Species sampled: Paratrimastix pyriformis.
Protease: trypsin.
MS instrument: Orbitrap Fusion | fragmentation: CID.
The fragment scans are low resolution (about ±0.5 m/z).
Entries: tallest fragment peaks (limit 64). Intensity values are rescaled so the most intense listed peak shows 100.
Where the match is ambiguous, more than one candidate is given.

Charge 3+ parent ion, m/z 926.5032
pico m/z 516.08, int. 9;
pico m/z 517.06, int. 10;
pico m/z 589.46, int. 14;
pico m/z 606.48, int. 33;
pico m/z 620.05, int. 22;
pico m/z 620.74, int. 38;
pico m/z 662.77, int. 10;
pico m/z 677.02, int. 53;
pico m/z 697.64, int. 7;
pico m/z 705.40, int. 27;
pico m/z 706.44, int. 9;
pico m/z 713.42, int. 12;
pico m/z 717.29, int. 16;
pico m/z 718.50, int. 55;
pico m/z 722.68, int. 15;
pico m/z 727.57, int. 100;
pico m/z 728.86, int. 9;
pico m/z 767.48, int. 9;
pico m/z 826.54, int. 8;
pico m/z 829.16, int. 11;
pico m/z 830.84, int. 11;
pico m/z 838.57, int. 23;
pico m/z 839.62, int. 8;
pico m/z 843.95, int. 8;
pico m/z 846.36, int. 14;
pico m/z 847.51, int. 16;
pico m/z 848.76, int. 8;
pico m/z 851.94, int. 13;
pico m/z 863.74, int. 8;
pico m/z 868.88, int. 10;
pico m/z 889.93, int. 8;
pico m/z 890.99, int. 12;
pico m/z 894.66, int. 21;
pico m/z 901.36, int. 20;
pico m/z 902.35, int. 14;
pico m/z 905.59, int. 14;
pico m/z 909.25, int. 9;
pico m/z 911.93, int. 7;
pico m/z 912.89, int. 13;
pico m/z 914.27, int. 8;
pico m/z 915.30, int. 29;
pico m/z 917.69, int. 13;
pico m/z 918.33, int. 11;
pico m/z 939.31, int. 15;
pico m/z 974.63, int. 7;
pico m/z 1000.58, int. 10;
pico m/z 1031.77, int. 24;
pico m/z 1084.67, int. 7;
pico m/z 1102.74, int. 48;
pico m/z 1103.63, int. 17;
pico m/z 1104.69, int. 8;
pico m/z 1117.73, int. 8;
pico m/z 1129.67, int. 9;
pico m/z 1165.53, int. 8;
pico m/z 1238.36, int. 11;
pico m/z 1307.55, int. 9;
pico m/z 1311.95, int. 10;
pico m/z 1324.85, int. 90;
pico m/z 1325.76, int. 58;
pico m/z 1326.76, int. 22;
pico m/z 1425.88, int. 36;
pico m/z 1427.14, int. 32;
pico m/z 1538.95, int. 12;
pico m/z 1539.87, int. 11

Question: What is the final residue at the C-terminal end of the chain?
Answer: R, that is, arginine.

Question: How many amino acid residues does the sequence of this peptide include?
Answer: Residue count: 24.

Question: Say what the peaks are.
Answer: 589.46 -> y5+, 1000.58 -> y9+, 1324.85 -> y12+, 1425.88 -> y13+, 713.42 -> y13++, 1538.95 -> y14+, 838.57 -> y15++, 826.54 -> y23+++, 846.36 -> b6+, 1102.74 -> b9+, 620.74 -> b10++, 677.02 -> b11++, 727.57 -> b12++, 889.93 -> b15++, 939.31 -> b16++, 974.63 -> b17++, 1238.36 -> b22++, 1084.67 -> b9-H2O+, 718.50 -> b12-H2O++, 1129.67 -> b20-H2O++, 717.29 -> y6+ or b5+, 1103.63 -> b9+ M+1, 1325.76 -> y12+ M+1, 1539.87 -> y14+ M+1

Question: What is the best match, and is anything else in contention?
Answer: (+229.16)-AMLTAENAAHLTPVQVALQSAQQR
Estimated probability: 99%

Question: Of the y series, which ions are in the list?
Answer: y5, y9, y12, y13, y14, y15 and y23.

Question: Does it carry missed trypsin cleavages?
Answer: No missed sites.